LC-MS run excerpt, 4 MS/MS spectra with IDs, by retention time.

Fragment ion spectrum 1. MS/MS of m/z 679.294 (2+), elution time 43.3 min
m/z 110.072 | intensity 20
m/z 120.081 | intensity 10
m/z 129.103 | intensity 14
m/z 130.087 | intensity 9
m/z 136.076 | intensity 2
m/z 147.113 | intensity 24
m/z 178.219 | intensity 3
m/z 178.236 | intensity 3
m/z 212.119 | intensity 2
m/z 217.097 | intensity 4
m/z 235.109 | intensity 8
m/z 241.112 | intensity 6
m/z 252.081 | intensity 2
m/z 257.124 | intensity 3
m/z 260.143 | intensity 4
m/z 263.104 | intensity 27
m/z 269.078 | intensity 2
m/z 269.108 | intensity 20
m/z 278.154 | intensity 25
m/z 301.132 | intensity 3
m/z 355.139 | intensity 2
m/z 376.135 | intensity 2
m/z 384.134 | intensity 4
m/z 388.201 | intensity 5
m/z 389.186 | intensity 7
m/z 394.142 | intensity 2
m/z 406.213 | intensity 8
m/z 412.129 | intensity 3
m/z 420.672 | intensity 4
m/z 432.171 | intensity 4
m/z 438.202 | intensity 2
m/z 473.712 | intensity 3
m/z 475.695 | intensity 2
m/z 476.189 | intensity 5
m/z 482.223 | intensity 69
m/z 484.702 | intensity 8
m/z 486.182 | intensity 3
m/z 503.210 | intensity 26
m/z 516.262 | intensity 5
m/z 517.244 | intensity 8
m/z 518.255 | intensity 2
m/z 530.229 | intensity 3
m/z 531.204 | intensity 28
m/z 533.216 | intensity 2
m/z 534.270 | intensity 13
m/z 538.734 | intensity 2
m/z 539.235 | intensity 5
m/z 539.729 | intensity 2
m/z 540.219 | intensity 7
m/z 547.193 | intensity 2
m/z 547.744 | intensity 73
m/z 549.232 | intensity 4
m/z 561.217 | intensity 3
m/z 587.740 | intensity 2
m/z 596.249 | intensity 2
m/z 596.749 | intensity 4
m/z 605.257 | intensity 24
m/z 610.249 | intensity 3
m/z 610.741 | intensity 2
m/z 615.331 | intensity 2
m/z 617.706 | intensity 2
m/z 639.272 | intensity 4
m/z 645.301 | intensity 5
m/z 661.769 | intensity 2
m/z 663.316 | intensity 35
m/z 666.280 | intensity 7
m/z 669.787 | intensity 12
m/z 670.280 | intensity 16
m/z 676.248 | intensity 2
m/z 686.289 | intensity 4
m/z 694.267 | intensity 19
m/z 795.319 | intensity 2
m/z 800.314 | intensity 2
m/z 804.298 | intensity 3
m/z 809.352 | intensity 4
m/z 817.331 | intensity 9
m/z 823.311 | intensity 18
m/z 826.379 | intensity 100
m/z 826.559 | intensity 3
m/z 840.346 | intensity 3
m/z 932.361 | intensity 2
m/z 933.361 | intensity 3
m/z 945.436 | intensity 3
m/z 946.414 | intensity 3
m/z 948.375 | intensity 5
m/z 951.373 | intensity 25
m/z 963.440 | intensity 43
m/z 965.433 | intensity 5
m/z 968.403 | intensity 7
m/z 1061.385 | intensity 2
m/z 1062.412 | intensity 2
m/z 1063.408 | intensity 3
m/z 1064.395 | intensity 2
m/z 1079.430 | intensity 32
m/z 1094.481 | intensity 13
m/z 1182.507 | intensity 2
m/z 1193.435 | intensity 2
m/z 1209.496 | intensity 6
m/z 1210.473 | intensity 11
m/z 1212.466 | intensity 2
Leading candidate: FDMHYEQQMK with an M+1 precursor [very high]
PTMs: none
Molecular formula: C59H85N15O18S2
Share of listed intensity explained: 86%
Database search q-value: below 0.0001
Order taken from the database: none
Assignments: [(110.072, "imm(H)"), (120.081, "imm(F)"), (129.103, "y1-H2O"), (130.087, "y1-NH3"), (136.076, "imm(Y)"), (147.113, "y1"), (235.109, "a2"), (241.112, "int(MH-CO)"), (257.124, "int(QQ)"), (260.143, "y2-H2O"), (263.104, "b2"), (269.108, "int(MH)"), (278.154, "y2"), (301.132, "int(HY)"), (376.135, "b3-H2O"), (384.134, "int(DMH)"), (388.201, "y3-H2O"), (389.186, "y3-NH3"), (394.142, "b3"), (406.213, "y3"), (432.171, "int(MHY)"), (473.712, "y7-NH3++"), (476.189, "b7++"), (482.223, "y7++"), (503.210, "a4"), (516.262, "y4-H2O"), (517.244, "y4-NH3"), (531.204, "b4"), (534.270, "y4"), (538.734, "y8-H2O++"), (539.235, "y8-NH3++"), (540.219, "b8++"), (547.744, "y8++"), (549.232, "int(YEQQ)"), (561.217, "int(MHYE)"), (596.249, "y9-H2O++"), (596.749, "y9-NH3++"), (605.257, "y9++"), (645.301, "y5-H2O"), (663.316, "y5"), (669.787, "p-H2O++"), (670.280, "p-NH3++"), (694.267, "b5"), (795.319, "a6"), (809.352, "y6-NH3"), (823.311, "b6"), (826.379, "y6"), (933.361, "b7-H2O"), (945.436, "y7-H2O"), (946.414, "y7-NH3"), (951.373, "b7"), (963.440, "y7"), (1062.412, "b8-NH3"), (1063.408, "b8-NH3 isotope"), (1079.430, "b8"), (1094.481, "y8"), (1193.435, "b9-NH3"), (1210.473, "b9")]

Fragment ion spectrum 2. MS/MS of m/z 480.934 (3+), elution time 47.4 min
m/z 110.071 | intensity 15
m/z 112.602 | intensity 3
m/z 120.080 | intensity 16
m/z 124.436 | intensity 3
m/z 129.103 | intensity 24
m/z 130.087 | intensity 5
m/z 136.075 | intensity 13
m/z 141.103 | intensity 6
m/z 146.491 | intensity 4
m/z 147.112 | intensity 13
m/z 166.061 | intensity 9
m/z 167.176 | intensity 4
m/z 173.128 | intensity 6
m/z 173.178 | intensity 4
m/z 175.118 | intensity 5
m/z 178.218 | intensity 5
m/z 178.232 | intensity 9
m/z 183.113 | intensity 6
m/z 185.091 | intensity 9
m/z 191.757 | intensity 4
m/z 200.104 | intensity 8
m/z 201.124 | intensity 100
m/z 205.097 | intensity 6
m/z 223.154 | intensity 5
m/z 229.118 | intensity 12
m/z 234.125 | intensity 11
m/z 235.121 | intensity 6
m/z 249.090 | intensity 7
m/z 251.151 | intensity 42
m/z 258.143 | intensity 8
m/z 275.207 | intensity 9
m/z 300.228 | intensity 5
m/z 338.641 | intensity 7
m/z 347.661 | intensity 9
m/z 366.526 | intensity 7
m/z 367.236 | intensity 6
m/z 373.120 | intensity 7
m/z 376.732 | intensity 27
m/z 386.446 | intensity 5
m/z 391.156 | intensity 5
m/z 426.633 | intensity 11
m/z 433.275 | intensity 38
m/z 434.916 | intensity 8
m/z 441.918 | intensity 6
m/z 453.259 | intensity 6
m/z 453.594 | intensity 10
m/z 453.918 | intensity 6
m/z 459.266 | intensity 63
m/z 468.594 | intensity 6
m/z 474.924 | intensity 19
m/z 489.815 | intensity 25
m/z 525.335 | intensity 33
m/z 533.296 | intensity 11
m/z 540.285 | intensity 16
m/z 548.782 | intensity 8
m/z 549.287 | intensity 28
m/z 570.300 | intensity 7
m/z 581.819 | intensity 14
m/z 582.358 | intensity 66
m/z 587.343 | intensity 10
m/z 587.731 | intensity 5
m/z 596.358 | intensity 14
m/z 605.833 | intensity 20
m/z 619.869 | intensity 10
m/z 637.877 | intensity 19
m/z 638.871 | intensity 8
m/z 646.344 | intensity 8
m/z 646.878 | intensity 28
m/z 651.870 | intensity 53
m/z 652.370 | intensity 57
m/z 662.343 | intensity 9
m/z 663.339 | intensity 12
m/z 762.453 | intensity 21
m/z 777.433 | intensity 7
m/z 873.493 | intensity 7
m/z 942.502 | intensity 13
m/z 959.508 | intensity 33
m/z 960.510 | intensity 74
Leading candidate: M[Oxidation]ENALIRPINPR with an M+1 precursor [very high]
PTMs: oxidation on M1
Molecular formula: C61H106N20O18S
Share of listed intensity explained: 28%
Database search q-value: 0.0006
Order taken from the database: P8-P11
Assignments: [(175.118, "y1"), (249.090, "a2"), (373.120, "b3-H2O"), (376.732, "y6++"), (433.275, "y7++"), (459.266, "p-CH4SO+++"), (474.924, "p-NH3+++"), (489.815, "y8++"), (525.335, "y9++"), (582.358, "y10++"), (596.358, "y5"), (637.877, "y11-H2O++"), (646.878, "y11++")]

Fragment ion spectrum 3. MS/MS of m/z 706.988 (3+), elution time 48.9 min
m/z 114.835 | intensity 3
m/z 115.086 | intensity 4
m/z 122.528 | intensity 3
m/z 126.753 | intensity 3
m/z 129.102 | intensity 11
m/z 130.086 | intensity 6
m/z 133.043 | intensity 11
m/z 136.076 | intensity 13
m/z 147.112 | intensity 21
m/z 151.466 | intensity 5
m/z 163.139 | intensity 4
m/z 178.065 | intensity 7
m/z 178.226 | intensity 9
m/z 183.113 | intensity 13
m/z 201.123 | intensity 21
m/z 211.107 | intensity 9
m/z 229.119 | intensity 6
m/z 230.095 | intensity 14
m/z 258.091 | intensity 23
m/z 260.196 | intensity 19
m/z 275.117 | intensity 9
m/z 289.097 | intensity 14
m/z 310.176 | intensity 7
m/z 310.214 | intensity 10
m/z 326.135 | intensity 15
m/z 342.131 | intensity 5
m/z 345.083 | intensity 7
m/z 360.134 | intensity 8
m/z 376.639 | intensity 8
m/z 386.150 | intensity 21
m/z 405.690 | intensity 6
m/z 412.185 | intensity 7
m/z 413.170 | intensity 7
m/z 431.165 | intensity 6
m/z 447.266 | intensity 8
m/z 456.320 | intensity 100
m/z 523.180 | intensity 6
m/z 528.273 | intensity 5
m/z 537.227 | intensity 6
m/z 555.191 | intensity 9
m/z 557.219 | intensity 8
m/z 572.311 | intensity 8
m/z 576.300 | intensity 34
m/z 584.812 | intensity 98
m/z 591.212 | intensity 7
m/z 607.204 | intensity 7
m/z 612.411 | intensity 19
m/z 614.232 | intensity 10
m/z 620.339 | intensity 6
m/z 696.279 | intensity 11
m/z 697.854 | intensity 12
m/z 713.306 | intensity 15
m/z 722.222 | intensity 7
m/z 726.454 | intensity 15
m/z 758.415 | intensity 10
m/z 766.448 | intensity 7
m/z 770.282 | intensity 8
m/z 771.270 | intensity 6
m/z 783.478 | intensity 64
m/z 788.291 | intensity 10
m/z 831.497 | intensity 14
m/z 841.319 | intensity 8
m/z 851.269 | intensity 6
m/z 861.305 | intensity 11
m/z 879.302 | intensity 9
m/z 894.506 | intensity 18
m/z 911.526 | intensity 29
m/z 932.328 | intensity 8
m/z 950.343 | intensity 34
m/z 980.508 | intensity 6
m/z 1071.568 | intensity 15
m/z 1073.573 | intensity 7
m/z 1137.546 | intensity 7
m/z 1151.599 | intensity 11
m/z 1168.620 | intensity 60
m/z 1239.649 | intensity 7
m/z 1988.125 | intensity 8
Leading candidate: EVDSC[Carbamidomethyl]QC[Carbamidomethyl]APC[Carbamidomethyl]QGNGVPVLK with an M+1 precursor [very high]
PTMs: carbamidomethylation on C5, carbamidomethylation on C7 and carbamidomethylation on C10
Molecular formula: C85H140N26O31S3
Share of listed intensity explained: 70%
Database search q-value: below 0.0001
Order taken from the database: E1-V2, D3-C5, Q6-C7, G14-V15, P16-V17
Assignments: [(129.102, "y1-H2O"), (130.086, "y1-NH3"), (133.043, "imm(C(cam))"), (147.112, "y1"), (201.123, "a2"), (211.107, "b2-H2O"), (229.119, "b2"), (230.095, "int(PC[Carbamidomethyl]-CO)"), (258.091, "int(PC[Carbamidomethyl])"), (260.196, "y2"), (289.097, "int(C[Carbamidomethyl]Q)"), (310.214, "int(PVL)"), (326.135, "b3-H2O"), (360.134, "int(QC[Carbamidomethyl]A)"), (386.150, "int(PC[Carbamidomethyl]Q)"), (413.170, "b4-H2O"), (456.320, "y4"), (557.219, "int(PC[Carbamidomethyl]QGN)"), (576.300, "y11-NH3++"), (584.812, "y11++"), (591.212, "b5"), (612.411, "y6"), (620.339, "y12++"), (726.454, "y7"), (766.448, "y8-NH3"), (783.478, "y8"), (879.302, "b7"), (894.506, "y9-NH3"), (911.526, "y9"), (932.328, "b8-H2O"), (950.343, "b8"), (1071.568, "y10"), (1151.599, "y11-NH3"), (1168.620, "y11"), (1239.649, "y12")]

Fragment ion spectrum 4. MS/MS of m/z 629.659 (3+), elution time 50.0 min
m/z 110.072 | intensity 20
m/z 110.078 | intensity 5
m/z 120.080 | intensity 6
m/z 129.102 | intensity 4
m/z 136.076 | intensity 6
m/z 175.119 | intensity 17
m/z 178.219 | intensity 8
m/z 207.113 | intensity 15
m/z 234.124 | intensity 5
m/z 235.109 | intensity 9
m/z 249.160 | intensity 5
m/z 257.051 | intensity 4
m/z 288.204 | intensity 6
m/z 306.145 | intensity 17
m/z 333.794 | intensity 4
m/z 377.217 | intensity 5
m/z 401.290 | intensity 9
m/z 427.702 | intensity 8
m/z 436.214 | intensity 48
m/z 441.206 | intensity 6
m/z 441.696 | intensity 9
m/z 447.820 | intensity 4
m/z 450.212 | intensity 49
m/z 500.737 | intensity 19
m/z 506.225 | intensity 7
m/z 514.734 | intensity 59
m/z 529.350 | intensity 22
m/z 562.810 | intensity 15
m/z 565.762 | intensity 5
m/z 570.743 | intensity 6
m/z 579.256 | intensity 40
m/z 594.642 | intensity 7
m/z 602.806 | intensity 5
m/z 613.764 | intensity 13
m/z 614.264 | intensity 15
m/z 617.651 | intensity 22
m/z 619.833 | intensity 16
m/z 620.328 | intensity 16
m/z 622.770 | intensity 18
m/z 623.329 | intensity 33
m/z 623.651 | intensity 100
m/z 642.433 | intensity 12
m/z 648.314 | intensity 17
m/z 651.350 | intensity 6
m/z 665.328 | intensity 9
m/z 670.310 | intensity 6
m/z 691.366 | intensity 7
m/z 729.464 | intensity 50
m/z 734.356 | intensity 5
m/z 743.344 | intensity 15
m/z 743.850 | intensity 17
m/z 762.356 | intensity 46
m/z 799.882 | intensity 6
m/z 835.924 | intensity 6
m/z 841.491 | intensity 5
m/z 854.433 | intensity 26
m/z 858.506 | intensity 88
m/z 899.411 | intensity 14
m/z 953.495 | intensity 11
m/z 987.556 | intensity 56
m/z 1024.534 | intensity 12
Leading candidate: NFRTENHEESIQILR with an M+1 precursor [very high]
PTMs: none
Molecular formula: C80H128N26O27
Share of listed intensity explained: 73%
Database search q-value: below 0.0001
Order taken from the database: N1-E5
Assignments: [(110.072, "imm(H)"), (120.080, "imm(F)"), (175.119, "y1"), (234.124, "a2"), (288.204, "y2"), (401.290, "y3"), (441.206, "b7-H2O++"), (441.696, "b7-NH3++"), (450.212, "b7++"), (506.225, "b8-NH3++"), (514.734, "b8++"), (529.350, "y4"), (562.810, "y9++"), (570.743, "b9-NH3++"), (579.256, "b9++"), (613.764, "b10-H2O++"), (614.264, "b10-NH3++"), (619.833, "y10++"), (622.770, "b10++"), (623.329, "p-H2O+++"), (623.651, "p-NH3+++"), (642.433, "y5"), (648.314, "b5"), (670.310, "b11-H2O++"), (729.464, "y6"), (743.344, "b12++"), (743.850, "b12++ isotope"), (762.356, "b6"), (799.882, "b13++"), (841.491, "y7-NH3"), (858.506, "y7"), (899.411, "b7"), (987.556, "y8")]

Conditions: The protease used was trypsin. MS2 spectra: HCD, acquired on Orbitrap Fusion Lumos.